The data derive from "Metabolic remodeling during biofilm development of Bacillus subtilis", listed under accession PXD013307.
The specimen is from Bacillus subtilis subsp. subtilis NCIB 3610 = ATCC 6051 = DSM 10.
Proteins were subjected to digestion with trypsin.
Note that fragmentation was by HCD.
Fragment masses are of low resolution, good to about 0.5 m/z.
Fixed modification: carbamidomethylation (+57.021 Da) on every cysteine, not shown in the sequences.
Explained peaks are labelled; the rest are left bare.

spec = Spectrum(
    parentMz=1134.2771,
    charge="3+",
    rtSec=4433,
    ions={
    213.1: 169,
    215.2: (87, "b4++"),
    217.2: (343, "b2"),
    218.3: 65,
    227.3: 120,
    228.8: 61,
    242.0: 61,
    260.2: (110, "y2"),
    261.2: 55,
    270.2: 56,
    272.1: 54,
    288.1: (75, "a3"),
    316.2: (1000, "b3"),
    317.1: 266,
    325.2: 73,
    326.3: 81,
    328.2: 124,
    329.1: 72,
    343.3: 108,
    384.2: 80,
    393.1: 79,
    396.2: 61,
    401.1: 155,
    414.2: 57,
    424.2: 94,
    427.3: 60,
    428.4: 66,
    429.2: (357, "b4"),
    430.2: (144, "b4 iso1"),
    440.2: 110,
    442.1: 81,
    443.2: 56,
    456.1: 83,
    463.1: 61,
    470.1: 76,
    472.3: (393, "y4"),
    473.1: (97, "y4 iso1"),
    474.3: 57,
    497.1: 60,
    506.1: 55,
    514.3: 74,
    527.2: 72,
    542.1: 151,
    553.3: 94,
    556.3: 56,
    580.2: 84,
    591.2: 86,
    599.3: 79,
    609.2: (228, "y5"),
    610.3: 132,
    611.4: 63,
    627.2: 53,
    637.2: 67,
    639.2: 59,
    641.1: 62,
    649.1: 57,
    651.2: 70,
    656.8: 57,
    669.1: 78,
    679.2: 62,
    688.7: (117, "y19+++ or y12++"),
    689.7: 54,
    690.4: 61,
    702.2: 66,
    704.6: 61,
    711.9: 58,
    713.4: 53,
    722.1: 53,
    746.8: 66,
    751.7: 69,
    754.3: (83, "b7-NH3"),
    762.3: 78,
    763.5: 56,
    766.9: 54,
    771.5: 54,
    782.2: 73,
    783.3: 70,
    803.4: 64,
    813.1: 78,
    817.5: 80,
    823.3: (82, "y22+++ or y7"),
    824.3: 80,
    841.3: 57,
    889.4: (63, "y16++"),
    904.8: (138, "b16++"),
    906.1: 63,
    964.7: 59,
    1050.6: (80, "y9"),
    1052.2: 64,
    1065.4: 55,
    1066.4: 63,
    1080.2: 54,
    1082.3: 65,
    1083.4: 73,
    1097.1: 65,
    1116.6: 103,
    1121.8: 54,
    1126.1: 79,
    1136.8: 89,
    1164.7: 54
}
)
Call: TDVILNDYYLQTLALAAFPDLNITIHPDIK - confident
Mods: none; Molecular formula: C158H246N36O47; Calculated monoisotopic mass: 3399.7966 Da; Precursor error: +3.8 ppm; Cleavages seen: 9 of 29; Protein match: Probable ABC transporter extracellular-binding protein YckB (yckB, P42400); Position in protein: 198-227; Taxon: Bacillus subtilis